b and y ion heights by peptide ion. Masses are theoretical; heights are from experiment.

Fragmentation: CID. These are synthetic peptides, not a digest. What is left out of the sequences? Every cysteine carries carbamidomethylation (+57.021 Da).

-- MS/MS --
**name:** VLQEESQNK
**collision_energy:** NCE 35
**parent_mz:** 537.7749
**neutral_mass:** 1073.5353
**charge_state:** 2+
    213.160 -- 1 [b2]
    261.156 -- 1 [y2]
    303.148 -- 1 [y5(2+)]
    341.218 -- 26 [b3]
    367.669 -- 1 [y6(2+)]
    389.214 -- 1 [y3]
    431.699 -- 1 [y7(2+)]
    470.261 -- 20 [b4]
    476.246 -- 31 [y4]
    488.241 -- 2 [y8(2+)]
    599.304 -- 7 [b5]
    605.289 -- 86 [y5]
    686.336 -- 1 [b6]
    734.332 -- 100 [y6]
    814.394 -- 6 [b7]
    862.390 -- 1 [y7]
    928.437 -- 2 [b8]
    975.474 -- 1 [y8]

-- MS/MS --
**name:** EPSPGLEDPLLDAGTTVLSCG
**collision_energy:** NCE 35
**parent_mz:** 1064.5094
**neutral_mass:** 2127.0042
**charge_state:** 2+
    314.135 -- 1 [b3]
    323.102 -- 15 [y3]
    411.187 -- 1 [b4]
    436.186 -- 46 [y4]
    468.209 -- 1 [b5]
    535.254 -- 26 [y5]
    581.293 -- 6 [b6]
    636.302 -- 19 [y6]
    710.336 -- 20 [b7]
    737.350 -- 13 [y7]
    794.371 -- 42 [y8]
    825.362 -- 31 [b8]
    865.408 -- 31 [y9]
    922.415 -- 2 [b9]
    980.435 -- 82 [y10]
    1035.499 -- 23 [b10]
    1093.519 -- 17 [y11]
    1148.583 -- 100 [b11]
    1206.604 -- 1 [y12]
    1263.610 -- 44 [b12]
    1303.656 -- 30 [y13]
    1334.647 -- 54 [b13]
    1391.669 -- 14 [b14]
    1418.683 -- 21 [y14]
    1492.717 -- 25 [b15]
    1547.726 -- 5 [y15]
    1593.764 -- 27 [b16]
    1660.810 -- 1 [y16]
    1692.833 -- 63 [b17]
    1717.831 -- 1 [y17]
    1805.917 -- 43 [b18]
    1814.884 -- 3 [y18]
    1892.949 -- 15 [b19]

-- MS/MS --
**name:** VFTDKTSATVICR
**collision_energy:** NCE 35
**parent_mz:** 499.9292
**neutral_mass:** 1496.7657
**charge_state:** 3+
    175.119 -- 2 [y1]
    224.620 -- 6 [y3(2+)]
    247.144 -- 21 [b2]
    274.155 -- 7 [y4(2+)]
    296.160 -- 1 [b5(2+)]
    324.679 -- 9 [y5(2+)]
    335.150 -- 13 [y2]
    346.684 -- 1 [b6(2+)]
    348.192 -- 3 [b3]
    360.197 -- 2 [y6(2+)]
    390.200 -- 1 [b7(2+)]
    403.713 -- 1 [y7(2+)]
    425.719 -- 5 [b8(2+)]
    448.234 -- 69 [y3]
    454.237 -- 1 [y8(2+)]
    463.219 -- 4 [b4]
    476.243 -- 8 [b9(2+)]
    518.284 -- 3 [y9(2+)]
    525.777 -- 18 [b10(2+)]
    547.302 -- 15 [y4]
    575.798 -- 7 [y10(2+)]
    582.319 -- 3 [b11(2+)]
    591.314 -- 2 [b5]
    626.322 -- 100 [y11(2+)]
    648.350 -- 13 [y5]
    662.334 -- 4 [b12(2+)]
    692.361 -- 8 [b6]
    699.856 -- 14 [y12(2+)]
    719.387 -- 1 [y6]
    779.393 -- 2 [b7]
    806.419 -- 1 [y7]
    850.430 -- 5 [b8]
    907.467 -- 1 [y8]
    951.478 -- 4 [b9]
    1035.562 -- 1 [y9]
    1050.547 -- 2 [b10]
    1163.631 -- 1 [b11]

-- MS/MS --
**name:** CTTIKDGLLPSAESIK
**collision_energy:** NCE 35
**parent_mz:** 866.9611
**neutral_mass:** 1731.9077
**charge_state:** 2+
    260.197 -- 1 [y2]
    262.086 -- 5 [b2]
    347.229 -- 6 [y3]
    363.133 -- 6 [b3]
    445.226 -- 1 [b8(2+)]
    476.217 -- 7 [b4]
    476.271 -- 7 [y4]
    479.284 -- 1 [y9(2+)]
    547.309 -- 3 [y5]
    550.294 -- 2 [b10(2+)]
    565.309 -- 2 [y11(2+)]
    604.312 -- 3 [b5]
    629.329 -- 9 [b12(2+)]
    629.356 -- 9 [y12(2+)]
    634.341 -- 3 [y6]
    685.898 -- 6 [y13(2+)]
    693.850 -- 4 [b13(2+)]
    719.339 -- 23 [b6]
    731.393 -- 100 [y7]
    736.422 -- 11 [y14(2+)]
    737.366 -- 4 [b14(2+)]
    776.361 -- 5 [b7]
    786.946 -- 5 [y15(2+)]
    793.908 -- 3 [b15(2+)]
    844.477 -- 55 [y8]
    889.445 -- 13 [b8]
    957.562 -- 8 [y9]
    1002.529 -- 48 [b9]
    1014.583 -- 52 [y10]
    1099.582 -- 2 [b10]
    1129.610 -- 62 [y11]
    1186.614 -- 2 [b11]
    1257.651 -- 45 [b12]
    1257.705 -- 45 [y12]
    1370.789 -- 9 [y13]
    1386.693 -- 9 [b13]
    1471.837 -- 4 [y14]
    1473.725 -- 3 [b14]
    1572.884 -- 1 [y15]
    1586.809 -- 7 [b15]

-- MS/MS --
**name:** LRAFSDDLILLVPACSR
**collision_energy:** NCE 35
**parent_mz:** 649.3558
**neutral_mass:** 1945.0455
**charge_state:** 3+
    247.113 -- 1 [y4(2+)]
    262.151 -- 1 [y2]
    270.192 -- 1 [b2]
    288.169 -- 1 [b5(2+)]
    295.639 -- 6 [y5(2+)]
    341.230 -- 1 [b3]
    345.174 -- 1 [y6(2+)]
    401.716 -- 1 [y7(2+)]
    403.196 -- 1 [b7(2+)]
    422.182 -- 1 [y3]
    458.258 -- 2 [y8(2+)]
    459.738 -- 2 [b8(2+)]
    488.298 -- 1 [b4]
    493.219 -- 2 [y4]
    516.280 -- 5 [b9(2+)]
    572.822 -- 24 [b10(2+)]
    575.330 -- 1 [b5]
    590.271 -- 100 [y5]
    628.855 -- 4 [y11(2+)]
    629.364 -- 49 [b11(2+)]
    678.898 -- 98 [b12(2+)]
    686.369 -- 1 [y12(2+)]
    689.340 -- 23 [y6]
    690.357 -- 6 [b6]
    727.424 -- 1 [b13(2+)]
    729.885 -- 1 [y13(2+)]
    762.943 -- 1 [b14(2+)]
    802.424 -- 9 [y7]
    803.419 -- 3 [y14(2+)]
    805.384 -- 1 [b7]
    838.937 -- 1 [y15(2+)]
    842.958 -- 1 [b15(2+)]
    886.474 -- 1 [b16(2+)]
    915.508 -- 3 [y8]
    918.468 -- 2 [b8]
    1028.592 -- 1 [y9]
    1031.552 -- 5 [b9]
    1144.636 -- 4 [b10]
    1256.703 -- 1 [y11]
    1257.720 -- 1 [b11]
    1356.789 -- 3 [b12]

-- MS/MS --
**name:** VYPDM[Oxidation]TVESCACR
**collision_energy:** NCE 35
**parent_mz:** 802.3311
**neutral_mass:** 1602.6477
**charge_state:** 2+
    263.139 -- 1 [b2]
    335.150 -- 1 [y2]
    360.192 -- 1 [b3]
    406.187 -- 1 [y3]
    441.184 -- 2 [y7(2+)]
    475.219 -- 1 [b4]
    565.225 -- 1 [y9(2+)]
    566.217 -- 2 [y4]
    622.254 -- 2 [b5]
    653.249 -- 5 [y5]
    671.265 -- 100 [y11(2+)]
    723.302 -- 1 [b6]
    752.797 -- 3 [y12(2+)]
    782.292 -- 8 [y6]
    822.370 -- 2 [b7]
    881.360 -- 2 [y7]
    951.413 -- 2 [b8]
    982.408 -- 2 [y8]
    1038.445 -- 1 [b9]
    1129.443 -- 2 [y9]
    1198.475 -- 1 [b10]
    1341.523 -- 8 [y11]
    1429.543 -- 1 [b12]
    1504.587 -- 1 [y12]

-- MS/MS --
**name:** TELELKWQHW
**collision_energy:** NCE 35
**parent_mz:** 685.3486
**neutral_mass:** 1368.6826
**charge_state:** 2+
    205.097 -- 17 [y1]
    231.098 -- 16 [b2]
    342.156 -- 28 [y2]
    344.182 -- 17 [b3]
    449.240 -- 12 [y6(2+)]
    470.215 -- 11 [y3]
    473.224 -- 23 [b4]
    570.303 -- 62 [y8(2+)]
    583.304 -- 100 [b9(2+)]
    586.308 -- 30 [b5]
    634.825 -- 33 [y9(2+)]
    656.294 -- 89 [y4]
    714.403 -- 5 [b6]
    784.389 -- 37 [y5]
    897.473 -- 39 [y6]
    900.483 -- 13 [b7]
    1026.516 -- 14 [y7]
    1028.541 -- 33 [b8]
    1139.600 -- 8 [y8]
    1165.600 -- 30 [b9]
    1268.642 -- 1 [y9]